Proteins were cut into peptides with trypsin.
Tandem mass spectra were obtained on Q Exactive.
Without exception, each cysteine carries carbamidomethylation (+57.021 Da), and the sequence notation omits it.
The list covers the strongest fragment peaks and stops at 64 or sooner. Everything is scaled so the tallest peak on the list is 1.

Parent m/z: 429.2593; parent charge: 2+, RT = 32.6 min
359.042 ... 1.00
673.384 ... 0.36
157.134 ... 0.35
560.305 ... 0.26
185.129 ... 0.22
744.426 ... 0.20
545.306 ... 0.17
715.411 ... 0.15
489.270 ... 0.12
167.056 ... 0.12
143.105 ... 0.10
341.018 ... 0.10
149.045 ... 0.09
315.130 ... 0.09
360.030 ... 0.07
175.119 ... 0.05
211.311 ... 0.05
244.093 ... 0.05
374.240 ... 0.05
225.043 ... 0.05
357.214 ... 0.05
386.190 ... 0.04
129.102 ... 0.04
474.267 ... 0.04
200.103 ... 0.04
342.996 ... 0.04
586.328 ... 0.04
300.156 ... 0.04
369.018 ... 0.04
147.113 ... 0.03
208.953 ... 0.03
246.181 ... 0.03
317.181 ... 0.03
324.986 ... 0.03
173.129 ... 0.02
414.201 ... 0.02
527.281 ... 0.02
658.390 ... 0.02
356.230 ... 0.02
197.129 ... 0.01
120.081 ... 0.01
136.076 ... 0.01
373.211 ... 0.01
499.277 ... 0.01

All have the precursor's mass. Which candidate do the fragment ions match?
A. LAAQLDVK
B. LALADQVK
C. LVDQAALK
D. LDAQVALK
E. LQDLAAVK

B, LALADQVK.

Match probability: 0.99
Matched peaks: 147.113 (y1+ +K), 246.181 (y2+ +V), 374.240 (y3+ +Q), 489.270 (y4+ +D), 560.305 (y5+ +A), 673.384 (y6+ +L), 744.426 (y7+ +A), 185.129 (b2+ +LA), 129.102 (y1-H2O+), 356.230 (y3-H2O+), 357.214 (y3-NH3+), 157.134 (a2+), 300.156 (internal LAD), 315.130 (internal ADQ), 414.201 (internal ADQV)
Another precursor seems to contribute: AAGIADAIR, 2+, precursor 429.25. Ions: 175.119 (y1+), 200.103 (b3+), 474.267 (y4+), 545.306 (y5+), 658.390 (y6+), 715.411 (y7+)